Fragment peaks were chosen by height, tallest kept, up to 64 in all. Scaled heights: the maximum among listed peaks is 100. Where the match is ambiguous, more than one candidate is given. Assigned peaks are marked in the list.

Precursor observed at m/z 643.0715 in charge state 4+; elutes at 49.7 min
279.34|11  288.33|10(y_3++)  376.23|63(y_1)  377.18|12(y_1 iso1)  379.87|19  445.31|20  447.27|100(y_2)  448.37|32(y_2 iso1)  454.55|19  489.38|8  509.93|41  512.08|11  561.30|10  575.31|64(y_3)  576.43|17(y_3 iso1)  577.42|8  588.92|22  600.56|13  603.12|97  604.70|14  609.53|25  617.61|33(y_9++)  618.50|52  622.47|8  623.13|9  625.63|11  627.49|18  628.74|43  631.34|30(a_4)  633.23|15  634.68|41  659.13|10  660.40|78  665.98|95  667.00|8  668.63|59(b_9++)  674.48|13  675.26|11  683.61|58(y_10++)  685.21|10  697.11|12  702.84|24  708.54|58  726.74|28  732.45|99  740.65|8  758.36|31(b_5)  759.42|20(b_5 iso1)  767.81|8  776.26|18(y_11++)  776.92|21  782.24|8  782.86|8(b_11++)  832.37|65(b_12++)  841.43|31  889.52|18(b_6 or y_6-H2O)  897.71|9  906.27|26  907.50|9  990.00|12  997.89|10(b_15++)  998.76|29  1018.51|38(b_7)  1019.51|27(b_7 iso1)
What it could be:
#1 [TMT6plex]-SVNEVMEWMNNVM[Oxidation]NAQAK[TMT6plex] | high
Modified residues: a TMT 6/10/11-plex tag on the N-terminus, oxidation on M13 and a TMT 6/10/11-plex tag on K18 | Molecular formula: C103[13C]8H179N27[15N]2O34S3 | Calculated mass: 2568.2540 Da | Intensity explained: 39% | Bond coverage: 9 of 17 | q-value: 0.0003 | Organism: Homo sapiens | Precursor neutral mass: 2568.257 Da | Stretches of unproven order: S1-V5, M6-E7, M13-A15

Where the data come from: Source species: Homo sapiens. Sample conditions: material: cell line lysate. The enzyme used for digestion was trypsin. For these measurements the instrument was Orbitrap Fusion and fragmentation was done by CID. Fragment m/z values are accurate only to about 0.5.